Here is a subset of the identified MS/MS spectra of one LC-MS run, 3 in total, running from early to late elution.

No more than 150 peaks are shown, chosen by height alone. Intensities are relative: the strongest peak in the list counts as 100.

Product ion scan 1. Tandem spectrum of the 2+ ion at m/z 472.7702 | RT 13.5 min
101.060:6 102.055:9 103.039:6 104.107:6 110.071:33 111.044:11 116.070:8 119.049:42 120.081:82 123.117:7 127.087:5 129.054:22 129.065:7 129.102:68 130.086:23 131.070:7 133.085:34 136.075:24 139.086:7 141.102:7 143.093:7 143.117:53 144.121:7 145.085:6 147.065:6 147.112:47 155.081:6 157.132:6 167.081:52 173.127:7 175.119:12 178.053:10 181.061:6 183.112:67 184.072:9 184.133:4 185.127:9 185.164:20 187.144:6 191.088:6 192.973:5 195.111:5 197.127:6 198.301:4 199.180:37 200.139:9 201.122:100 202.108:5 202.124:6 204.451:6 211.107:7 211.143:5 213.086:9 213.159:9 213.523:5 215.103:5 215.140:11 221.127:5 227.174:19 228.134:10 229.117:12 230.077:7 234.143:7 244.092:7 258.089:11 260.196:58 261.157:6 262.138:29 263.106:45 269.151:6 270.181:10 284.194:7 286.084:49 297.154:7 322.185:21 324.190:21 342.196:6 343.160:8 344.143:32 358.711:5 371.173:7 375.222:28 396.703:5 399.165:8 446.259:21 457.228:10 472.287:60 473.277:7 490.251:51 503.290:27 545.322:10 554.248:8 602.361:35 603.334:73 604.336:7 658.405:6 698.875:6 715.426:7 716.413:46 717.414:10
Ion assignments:
a1 102.055
y1-H2O 129.102
y1-NH3 130.086
y1 147.112
a2 201.122
a2 iso1 202.124
b2-H2O 211.107
b2 229.117
y2 260.196
b3-H2O 324.190
b3 342.196
int. LDD 344.143
y6²⁺ 358.711
y3 375.222
int. LLDD 457.228
y4 490.251
y5 603.334
y5 iso1 604.336
y6 716.413
y6 iso1 717.414
What it could be:
#1 EVLLDDLK, probability 85%
Molecular formula: C42H73N9O15
Matched intensity: 34%
Bond coverage: 6 of 7
Order not shown by the fragments: E1-V2

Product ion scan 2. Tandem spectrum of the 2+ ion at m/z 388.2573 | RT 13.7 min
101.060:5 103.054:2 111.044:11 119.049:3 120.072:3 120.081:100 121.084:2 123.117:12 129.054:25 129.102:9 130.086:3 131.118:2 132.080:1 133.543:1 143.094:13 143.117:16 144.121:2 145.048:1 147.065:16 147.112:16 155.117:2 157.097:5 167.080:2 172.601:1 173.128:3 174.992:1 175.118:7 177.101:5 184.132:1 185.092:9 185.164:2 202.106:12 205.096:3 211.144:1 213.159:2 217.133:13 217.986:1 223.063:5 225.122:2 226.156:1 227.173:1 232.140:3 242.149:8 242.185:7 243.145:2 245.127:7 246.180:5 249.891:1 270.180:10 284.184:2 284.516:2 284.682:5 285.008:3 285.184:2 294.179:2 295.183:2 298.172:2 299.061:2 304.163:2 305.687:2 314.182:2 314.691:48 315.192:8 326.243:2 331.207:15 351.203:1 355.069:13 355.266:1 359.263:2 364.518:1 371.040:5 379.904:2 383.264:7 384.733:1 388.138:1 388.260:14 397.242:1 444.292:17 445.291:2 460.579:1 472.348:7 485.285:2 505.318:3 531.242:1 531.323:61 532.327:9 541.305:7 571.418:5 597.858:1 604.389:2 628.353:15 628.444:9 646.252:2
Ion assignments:
imm(F) 120.081
imm(F) iso1 121.084
y1-H2O 129.102
y1-NH3 130.086
y1 147.112
a2 177.101
b2 205.096
y2 246.180
int. GVL 270.180
b3 304.163
int. VLL 326.243
y3 359.263
int. GVLL 383.264
y4 472.348
y5 571.418
y6 628.444
What it could be:
#1 FGVLLVK, probability 90%
Molecular formula: C39H66N8O8
Matched intensity: 28%
Bond coverage: 6 of 6
Order not shown by the fragments: none

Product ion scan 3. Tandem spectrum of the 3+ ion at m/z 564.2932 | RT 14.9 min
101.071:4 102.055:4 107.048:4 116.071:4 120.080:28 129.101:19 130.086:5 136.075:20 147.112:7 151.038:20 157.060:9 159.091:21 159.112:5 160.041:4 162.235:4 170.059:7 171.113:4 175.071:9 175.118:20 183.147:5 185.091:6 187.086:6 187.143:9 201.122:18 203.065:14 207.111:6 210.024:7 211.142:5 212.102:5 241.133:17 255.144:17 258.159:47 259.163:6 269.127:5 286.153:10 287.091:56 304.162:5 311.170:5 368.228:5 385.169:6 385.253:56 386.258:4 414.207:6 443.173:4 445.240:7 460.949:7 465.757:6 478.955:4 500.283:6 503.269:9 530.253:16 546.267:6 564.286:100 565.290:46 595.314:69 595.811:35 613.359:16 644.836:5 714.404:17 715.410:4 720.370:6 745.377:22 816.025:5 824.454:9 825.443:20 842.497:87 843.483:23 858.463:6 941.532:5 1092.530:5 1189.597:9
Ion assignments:
imm(E) 102.055
imm(F) 120.080
a2 175.071
y1 175.118
b2 203.065
y2-H2O 286.153
y2 304.162
b4-H2O 385.169
int. PSFL 445.240
y8²⁺ 503.269
y4 530.253
precursor³⁺ 564.286
y10²⁺ 595.314
y10²⁺ iso1 595.811
y6 745.377
y7 858.463
What it could be:
#1 SDLSVPSFLSKPEER, probability 99%
Molecular formula: C74H119N19O26
Matched intensity: 33%
Bond coverage: 8 of 14
Order not shown by the fragments: S1-D2, L3-V5, P6-S7, S10-K11, P12-E13

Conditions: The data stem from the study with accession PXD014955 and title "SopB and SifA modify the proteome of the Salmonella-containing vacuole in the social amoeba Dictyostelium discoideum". The study's record names Dictyostelium discoideum and Salmonella enterica subsp. enterica serovar Typhimurium str. 14028S. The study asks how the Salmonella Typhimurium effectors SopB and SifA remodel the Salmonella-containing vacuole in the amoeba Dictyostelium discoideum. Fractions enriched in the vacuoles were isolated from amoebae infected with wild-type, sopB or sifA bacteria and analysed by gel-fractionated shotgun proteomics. Experimental condition: fraction: gel slice 2. The protease here was trypsin. Instrument: Q Exactive; fragmentation: HCD.